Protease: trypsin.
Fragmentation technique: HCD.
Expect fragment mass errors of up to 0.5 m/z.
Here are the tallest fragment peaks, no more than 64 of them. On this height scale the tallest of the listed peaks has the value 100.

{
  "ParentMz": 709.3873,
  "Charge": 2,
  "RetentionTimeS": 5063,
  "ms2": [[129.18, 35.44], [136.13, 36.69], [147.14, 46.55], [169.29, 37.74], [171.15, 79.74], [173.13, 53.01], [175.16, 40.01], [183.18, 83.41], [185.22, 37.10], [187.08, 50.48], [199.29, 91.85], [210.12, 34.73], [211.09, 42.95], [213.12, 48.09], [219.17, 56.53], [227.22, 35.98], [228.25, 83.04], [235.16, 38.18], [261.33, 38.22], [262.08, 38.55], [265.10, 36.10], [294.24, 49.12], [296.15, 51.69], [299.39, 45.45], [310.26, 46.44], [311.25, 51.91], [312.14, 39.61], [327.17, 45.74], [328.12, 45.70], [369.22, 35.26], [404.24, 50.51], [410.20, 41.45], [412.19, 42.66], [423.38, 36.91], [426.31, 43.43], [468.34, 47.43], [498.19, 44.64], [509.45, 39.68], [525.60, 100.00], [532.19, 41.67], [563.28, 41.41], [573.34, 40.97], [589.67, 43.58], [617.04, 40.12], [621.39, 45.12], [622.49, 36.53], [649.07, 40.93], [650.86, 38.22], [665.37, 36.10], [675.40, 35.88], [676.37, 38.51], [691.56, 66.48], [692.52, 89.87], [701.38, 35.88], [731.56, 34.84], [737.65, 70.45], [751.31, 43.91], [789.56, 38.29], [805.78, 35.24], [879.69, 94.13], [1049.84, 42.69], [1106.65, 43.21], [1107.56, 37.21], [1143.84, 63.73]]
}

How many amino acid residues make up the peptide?
12 residues in total.

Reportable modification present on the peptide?
No modification to report.

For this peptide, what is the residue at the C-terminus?
Lysine, symbol K.

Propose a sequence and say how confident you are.
TPLNIEQLSQFK
Match probability: 99%

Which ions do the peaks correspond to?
{"147.14": "y1", "294.24": "y2", "509.45": "y4", "879.69": "y7", "1106.65": "y9", "199.29": "b2", "426.31": "b4", "129.18": "y1-H2O", "171.15": "a2", "1107.56": "y9 isotope"}